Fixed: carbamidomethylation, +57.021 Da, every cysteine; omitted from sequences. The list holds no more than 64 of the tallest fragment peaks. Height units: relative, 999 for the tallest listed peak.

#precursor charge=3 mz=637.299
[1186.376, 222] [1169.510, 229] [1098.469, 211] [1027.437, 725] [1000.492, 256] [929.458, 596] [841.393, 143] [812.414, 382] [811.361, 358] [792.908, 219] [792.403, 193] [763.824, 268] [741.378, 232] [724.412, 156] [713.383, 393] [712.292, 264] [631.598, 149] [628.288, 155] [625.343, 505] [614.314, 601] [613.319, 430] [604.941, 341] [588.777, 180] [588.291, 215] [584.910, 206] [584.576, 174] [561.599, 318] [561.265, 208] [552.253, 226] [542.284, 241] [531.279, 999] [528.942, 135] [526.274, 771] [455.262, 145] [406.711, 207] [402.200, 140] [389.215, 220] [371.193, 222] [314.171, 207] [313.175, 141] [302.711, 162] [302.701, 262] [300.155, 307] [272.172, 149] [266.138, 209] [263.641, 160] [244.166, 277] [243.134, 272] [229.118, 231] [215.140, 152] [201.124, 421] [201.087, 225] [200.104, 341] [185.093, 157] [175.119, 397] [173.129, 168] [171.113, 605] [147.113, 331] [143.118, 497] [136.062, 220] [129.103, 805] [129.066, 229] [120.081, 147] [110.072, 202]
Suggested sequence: VAELEAQAASEVT[Phospho]PTGEK
Confidence: firm
Close rivals: none found
PTMs: phosphorylation on T13
Formula: C77H129N20O34P
Calculated mass: 1908.8718 Da
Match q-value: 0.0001
From protein: Homer protein homolog 3 (HOMER3, Q9NSC5)
Species: Homo sapiens
Residues the ladder does not order: V1-A2, L4-E5, S10-E11, P14-E17
Fragment annotation:
m/z 129.103: y1-H2O
m/z 143.118: a2
m/z 147.113: y1
m/z 171.113: b2
m/z 200.104: internal-AQ
m/z 201.087: internal-AE
m/z 201.124: internal-EV-CO
m/z 215.140: internal-EL-CO
m/z 229.118: internal-EV
m/z 243.134: internal-EL
m/z 300.155: b3
m/z 314.171: internal-AEL
m/z 531.279: y5
m/z 542.284: b5
m/z 613.319: b6
m/z 614.314: y6-H3PO4
m/z 712.292: y6
m/z 713.383: y7-H3PO4
m/z 741.378: b7
m/z 811.361: y7
m/z 812.414: b8
m/z 929.458: y9-H3PO4
m/z 1000.492: y10-H3PO4
m/z 1027.437: y9
m/z 1098.469: y10
m/z 1169.510: y11

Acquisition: The biological source of the sample is Homo sapiens. Recorded for this sample: material: brain tissue, hippocampal formation; clinical group: Alzheimer's disease (Braak stage III-IV); extract: Fe(III)-IMAC phosphopeptide enrichment. Protease used: trypsin. These are HCD spectra acquired on Q Exactive HF.